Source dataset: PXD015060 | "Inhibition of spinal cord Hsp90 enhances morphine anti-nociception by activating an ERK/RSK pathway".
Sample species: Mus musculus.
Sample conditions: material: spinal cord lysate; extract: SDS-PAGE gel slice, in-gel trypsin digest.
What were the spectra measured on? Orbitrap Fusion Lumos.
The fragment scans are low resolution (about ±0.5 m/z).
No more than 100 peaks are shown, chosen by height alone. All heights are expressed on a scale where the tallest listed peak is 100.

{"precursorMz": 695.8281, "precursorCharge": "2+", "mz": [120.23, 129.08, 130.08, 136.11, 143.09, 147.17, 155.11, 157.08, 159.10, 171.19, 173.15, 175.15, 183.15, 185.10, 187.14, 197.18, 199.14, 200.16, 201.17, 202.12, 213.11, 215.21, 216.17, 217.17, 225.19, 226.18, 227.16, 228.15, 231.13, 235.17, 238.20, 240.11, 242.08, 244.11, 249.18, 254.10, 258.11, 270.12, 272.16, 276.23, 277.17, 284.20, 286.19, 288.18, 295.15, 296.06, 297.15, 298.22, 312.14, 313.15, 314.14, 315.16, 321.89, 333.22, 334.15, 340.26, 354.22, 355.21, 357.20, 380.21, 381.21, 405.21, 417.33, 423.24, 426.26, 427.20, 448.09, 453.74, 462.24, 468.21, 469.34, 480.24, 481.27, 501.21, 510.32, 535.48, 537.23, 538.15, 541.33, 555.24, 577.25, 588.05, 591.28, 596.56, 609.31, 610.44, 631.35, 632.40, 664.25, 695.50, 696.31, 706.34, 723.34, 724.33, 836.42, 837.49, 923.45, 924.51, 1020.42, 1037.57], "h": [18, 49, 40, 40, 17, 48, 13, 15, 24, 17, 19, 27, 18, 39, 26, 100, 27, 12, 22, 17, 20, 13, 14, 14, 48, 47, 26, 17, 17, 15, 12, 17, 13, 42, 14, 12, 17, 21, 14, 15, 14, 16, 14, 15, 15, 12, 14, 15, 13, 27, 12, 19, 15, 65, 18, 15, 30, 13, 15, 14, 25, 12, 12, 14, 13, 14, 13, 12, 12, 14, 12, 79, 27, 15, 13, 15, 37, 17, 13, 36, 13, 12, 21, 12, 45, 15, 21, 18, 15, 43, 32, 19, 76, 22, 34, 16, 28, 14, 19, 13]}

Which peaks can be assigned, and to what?
147.17 [y1]; 276.23 [y2]; 333.22 [y3]; 480.24 [y4]; 609.31 [y5]; 723.34 [y6]; 836.42 [y7]; 923.45 [y8]; 1037.57 [y9]; 225.19 [b2]; 354.22 [b3]; 468.21 [b4]; 555.24 [b5]; 129.08 [y1-H2O]; 258.11 [y2-H2O]; 315.16 [y3-H2O]; 591.28 [y5-H2O]; 706.34 [y6-NH3]; 537.23 [b5-H2O]; 197.18 [a2]; 462.24 [y4-H2O or y8++]; 120.23 [immonium F]; 481.27 [y4 isotope]; 610.44 [y5 isotope]; 724.33 [y6 isotope]; 837.49 [y7 isotope]; 924.51 [y8 isotope]

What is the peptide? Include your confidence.
(-17.03)-QLENSLNEFGEK
Estimated confidence: 99%

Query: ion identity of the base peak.
The ion a2 accounts for m/z 197.18: the first 2 residues (QL), charge 1+, minus CO.

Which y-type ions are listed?
y1, y2, y3, y4, y5, y6, y7, y8 and y9.